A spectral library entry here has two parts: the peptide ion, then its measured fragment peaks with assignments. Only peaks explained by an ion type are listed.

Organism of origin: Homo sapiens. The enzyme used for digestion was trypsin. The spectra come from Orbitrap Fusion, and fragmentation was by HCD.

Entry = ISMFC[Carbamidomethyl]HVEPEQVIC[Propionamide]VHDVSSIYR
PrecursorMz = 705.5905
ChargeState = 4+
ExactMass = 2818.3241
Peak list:
201.124=434 = b2
227.104=216 = int. EP
355.163=326 = int. PEQ
454.230=134 = int. PEQV
488.747=276 = y8^2+
605.974=110 = y15^3+
681.848=232 = y11^2+
682.350=248 = y11^2+ M+1
724.403=321 = y6
727.699=138 = y18^3+
731.378=178 = y12^2+
786.895=170 = y13-17^2+
830.066=130 = y20^3+
839.430=515 = y7
873.747=236 = y21^3+
902.761=440 = y22^3+
908.462=510 = y15^2+
913.428=304 = b15-18^2+
963.974=134 = y16-18^2+
976.487=1000 = y8
1004.428=294 = b8
1022.514=169 = y17^2+
1075.553=364 = y9
1091.034=117 = y18^2+
1249.606=595 = y10
1362.689=300 = y11
$$$$
Certainty: 90%